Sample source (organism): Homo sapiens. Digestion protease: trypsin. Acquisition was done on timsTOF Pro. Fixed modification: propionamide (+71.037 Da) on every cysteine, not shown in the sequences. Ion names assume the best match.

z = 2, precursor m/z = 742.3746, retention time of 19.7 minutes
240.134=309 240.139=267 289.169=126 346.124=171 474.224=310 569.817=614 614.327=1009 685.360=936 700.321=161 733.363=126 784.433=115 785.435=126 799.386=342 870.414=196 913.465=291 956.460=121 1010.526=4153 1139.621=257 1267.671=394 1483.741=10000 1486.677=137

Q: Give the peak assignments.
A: 346.12 is b3+; 474.22 is b4+; 569.82 is y10++; 614.33 is y5+; 685.36 is y6+; 700.32 is b6+; 733.36 is precursor-H2O++; 784.43 is y7+; 799.39 is b7+; 870.41 is b8+; 913.47 is y8+; 1010.53 is y9+; 1267.67 is y11+; 1483.74 is precursor+

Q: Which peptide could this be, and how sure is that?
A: SEEKPEVAPVENR (prob. 0.99)

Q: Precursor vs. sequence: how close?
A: +2.2 ppm, based on a calculated m/z of 742.3730.

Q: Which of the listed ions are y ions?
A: y5, y6, y7, y8, y9, y10 and y11.